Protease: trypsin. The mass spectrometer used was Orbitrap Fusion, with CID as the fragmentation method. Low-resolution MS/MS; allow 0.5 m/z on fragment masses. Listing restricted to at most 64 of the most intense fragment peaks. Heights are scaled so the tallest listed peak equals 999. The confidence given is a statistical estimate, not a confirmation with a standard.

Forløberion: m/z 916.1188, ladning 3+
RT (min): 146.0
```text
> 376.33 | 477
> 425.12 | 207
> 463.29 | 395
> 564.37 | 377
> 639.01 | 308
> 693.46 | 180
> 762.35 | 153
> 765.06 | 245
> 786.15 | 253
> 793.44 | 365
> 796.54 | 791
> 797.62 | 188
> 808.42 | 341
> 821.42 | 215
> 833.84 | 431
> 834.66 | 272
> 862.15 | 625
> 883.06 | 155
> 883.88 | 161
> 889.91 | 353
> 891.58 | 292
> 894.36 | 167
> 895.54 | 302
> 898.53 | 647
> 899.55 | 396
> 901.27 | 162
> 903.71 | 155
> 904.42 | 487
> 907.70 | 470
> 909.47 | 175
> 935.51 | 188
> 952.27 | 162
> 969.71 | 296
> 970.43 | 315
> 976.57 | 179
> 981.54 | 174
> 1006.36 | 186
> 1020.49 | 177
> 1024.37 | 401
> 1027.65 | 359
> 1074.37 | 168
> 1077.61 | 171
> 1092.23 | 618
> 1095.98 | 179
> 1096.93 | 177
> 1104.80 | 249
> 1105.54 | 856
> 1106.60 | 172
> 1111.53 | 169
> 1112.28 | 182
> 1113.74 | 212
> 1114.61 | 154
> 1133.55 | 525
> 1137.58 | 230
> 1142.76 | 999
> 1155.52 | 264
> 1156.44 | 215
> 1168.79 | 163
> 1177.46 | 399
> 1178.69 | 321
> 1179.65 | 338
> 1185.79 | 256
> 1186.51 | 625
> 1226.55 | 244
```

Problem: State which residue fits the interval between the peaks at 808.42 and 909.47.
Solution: Delta = 101.05; match: threonine (T) (residue mass 101.05).

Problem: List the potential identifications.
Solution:
#1 DQLEAHIQAAQAMLAMDTDETSK(+229.16), 90%

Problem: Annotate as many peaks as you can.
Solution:
  376.33 y1
  463.29 y2
  564.37 y3
  639.01 b12 2+
  693.46 y4
  796.54 b15 2+
  808.42 y5
  862.15 b16 2+
  909.47 y6
  935.51 b8
  970.43 y16 2+ or b18 2+
  1024.37 y7
  1027.65 b19 2+
  1077.61 b10
  1092.23 b20 2+
  1142.76 b21 2+
  1155.52 y8
  1156.44 y8 isotope
  1186.51 b22 2+
  1226.55 y9

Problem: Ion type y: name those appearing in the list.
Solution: y1, y2, y3, y4, y5, y6, y7, y8 and y9.